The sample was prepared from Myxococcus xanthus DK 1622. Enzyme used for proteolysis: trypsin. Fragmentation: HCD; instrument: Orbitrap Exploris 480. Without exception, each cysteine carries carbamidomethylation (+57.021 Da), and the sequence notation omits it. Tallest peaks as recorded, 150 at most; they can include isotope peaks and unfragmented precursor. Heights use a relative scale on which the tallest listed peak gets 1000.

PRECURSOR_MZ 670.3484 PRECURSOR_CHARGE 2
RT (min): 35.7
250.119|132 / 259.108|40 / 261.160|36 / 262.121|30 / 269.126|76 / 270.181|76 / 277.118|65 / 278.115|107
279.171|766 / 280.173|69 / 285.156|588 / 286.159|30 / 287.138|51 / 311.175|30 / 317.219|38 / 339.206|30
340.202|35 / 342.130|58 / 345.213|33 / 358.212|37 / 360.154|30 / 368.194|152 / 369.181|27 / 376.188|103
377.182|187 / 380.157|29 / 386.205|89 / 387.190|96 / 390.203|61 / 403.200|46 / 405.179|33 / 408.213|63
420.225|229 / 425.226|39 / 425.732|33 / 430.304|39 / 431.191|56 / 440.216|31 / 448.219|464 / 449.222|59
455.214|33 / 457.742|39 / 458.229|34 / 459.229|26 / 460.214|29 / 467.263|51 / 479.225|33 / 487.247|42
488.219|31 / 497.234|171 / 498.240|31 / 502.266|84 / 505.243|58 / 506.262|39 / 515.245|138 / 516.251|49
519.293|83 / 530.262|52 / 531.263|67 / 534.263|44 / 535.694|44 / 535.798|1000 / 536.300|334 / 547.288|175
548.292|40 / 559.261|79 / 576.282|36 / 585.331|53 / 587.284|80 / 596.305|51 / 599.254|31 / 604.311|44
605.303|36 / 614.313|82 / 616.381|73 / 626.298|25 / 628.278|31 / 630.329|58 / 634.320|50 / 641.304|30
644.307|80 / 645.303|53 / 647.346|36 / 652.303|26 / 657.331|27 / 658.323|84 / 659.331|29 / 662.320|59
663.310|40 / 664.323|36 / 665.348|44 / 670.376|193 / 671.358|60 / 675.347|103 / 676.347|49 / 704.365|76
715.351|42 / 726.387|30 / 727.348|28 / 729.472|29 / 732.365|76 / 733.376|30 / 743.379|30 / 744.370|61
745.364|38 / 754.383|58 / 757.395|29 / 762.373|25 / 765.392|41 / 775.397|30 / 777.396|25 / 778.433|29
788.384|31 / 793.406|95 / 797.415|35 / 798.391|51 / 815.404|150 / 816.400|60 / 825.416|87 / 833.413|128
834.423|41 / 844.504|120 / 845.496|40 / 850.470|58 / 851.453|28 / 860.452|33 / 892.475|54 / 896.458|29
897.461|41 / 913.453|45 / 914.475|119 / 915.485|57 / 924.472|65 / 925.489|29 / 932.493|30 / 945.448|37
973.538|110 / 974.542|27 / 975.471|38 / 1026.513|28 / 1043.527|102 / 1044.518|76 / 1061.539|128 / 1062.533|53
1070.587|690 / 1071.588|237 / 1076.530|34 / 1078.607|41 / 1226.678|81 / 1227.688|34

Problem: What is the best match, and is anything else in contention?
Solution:
  AVNYVGAGTVEFL | 0.99

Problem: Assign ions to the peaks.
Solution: 261.160 (y2-18), 279.171 (y2), 280.173 (y2+i), 285.156 (b3), 286.159 (b3+i), 376.188 (int(VEF)), 377.182 (int(VNY)), 387.190 (int(GTVE)), 390.203 (y3-18), 408.213 (y3), 420.225 (a4), 431.191 (b4-17), 448.219 (b4), 449.222 (b4+i), 519.293 (a5), 530.262 (b5-17), 547.288 (b5), 548.292 (b5+i), 587.284 (b6-17), 604.311 (b6), 647.346 (y6-18), 657.331 (b7-18), 658.323 (b7-17), 659.331 (b7-17+i), 665.348 (y6), 675.347 (b7), 676.347 (b7+i), 715.351 (b8-17), 732.365 (b8), 775.397 (y8-18), 793.406 (y8), 815.404 (b9-18), 816.400 (b9-18+i), 833.413 (b9), 834.423 (b9+i), 892.475 (y9), 914.475 (b10-18), 915.485 (b10-18+i), 932.493 (b10), 1043.527 (b11-18), 1061.539 (b11), 1062.533 (b11+i)